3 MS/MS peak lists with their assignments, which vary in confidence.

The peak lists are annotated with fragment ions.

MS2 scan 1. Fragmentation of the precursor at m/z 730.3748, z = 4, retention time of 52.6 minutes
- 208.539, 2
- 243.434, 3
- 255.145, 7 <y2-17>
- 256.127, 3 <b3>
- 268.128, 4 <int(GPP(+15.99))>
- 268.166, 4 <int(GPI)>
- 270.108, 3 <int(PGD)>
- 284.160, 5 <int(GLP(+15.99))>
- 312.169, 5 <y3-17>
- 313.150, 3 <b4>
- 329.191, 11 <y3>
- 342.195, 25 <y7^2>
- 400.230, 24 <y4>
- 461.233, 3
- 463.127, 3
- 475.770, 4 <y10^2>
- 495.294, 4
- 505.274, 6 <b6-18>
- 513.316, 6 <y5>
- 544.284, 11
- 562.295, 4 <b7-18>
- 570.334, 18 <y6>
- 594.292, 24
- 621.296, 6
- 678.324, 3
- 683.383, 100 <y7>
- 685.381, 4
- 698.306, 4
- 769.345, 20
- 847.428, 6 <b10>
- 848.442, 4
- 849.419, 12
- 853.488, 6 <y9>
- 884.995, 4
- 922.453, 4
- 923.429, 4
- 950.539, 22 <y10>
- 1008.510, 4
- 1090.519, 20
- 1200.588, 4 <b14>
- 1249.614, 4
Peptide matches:
  GPTGPIGPP(+15.99)GPAGQPGDKGEGGAPGLP(+15.99)GIAGPR | 0.35
  other | 0.65

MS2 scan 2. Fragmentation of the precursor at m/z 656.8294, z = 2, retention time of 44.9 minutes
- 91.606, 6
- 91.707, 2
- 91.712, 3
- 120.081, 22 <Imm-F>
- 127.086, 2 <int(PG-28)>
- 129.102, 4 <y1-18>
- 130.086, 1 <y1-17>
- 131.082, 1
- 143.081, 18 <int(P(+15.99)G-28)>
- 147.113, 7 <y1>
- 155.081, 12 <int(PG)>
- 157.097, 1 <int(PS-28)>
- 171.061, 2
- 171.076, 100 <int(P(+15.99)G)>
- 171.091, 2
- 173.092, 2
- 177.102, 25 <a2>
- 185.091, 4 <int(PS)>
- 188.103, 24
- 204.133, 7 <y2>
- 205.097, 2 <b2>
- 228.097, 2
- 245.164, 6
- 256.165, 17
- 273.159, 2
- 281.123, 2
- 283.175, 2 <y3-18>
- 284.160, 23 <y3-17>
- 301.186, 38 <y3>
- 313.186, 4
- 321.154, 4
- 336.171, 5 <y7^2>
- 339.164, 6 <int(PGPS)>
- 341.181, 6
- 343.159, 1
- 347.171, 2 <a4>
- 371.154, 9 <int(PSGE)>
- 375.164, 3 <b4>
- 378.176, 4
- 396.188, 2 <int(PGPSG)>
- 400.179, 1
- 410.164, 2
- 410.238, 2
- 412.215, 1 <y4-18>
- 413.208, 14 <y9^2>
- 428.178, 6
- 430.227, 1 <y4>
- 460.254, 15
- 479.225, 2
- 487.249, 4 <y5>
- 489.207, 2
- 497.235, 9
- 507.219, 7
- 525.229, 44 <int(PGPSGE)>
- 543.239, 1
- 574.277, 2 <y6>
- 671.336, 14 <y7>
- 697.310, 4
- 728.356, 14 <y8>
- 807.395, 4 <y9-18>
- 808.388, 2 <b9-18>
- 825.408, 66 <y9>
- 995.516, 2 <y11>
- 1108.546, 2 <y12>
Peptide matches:
  GFP(+15.99)GLPGPSGEPGK | 0.90
Formula: C59H89N15O19
Backbone bonds with an ion: 12 of 13

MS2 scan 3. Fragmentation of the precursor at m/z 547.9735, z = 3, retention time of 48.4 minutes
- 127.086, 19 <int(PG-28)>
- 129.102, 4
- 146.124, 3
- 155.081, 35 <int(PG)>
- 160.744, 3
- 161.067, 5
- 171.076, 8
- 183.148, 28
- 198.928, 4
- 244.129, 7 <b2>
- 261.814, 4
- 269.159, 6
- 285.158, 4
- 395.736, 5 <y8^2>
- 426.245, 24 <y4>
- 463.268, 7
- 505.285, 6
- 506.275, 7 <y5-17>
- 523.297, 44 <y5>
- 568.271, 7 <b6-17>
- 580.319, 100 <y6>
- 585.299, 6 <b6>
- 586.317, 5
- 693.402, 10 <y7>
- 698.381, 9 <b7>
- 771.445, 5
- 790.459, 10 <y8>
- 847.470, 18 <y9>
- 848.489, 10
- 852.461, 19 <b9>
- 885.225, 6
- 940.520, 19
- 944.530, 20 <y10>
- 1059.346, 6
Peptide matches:
  KDGLNGLPGPIGPPGPR | 0.99
Formula: C73H120N22O21
Backbone bonds with an ion: 9 of 16
From protein: Collagen alpha-1(I) chain (COL1A1, P02452)
Protein positions: 1152-1168

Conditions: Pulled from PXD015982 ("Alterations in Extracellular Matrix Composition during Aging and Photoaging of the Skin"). The biological source of the sample is Homo sapiens. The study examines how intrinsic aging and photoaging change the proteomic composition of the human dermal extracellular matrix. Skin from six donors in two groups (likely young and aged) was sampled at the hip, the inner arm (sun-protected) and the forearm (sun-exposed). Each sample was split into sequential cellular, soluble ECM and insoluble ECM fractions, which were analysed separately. The sample: material: skin, hip; extract: insoluble ECM fraction (CNBr digest). Protein digestion was performed with trypsin. MS/MS on LTQ Orbitrap Velos, fragmentation by HCD.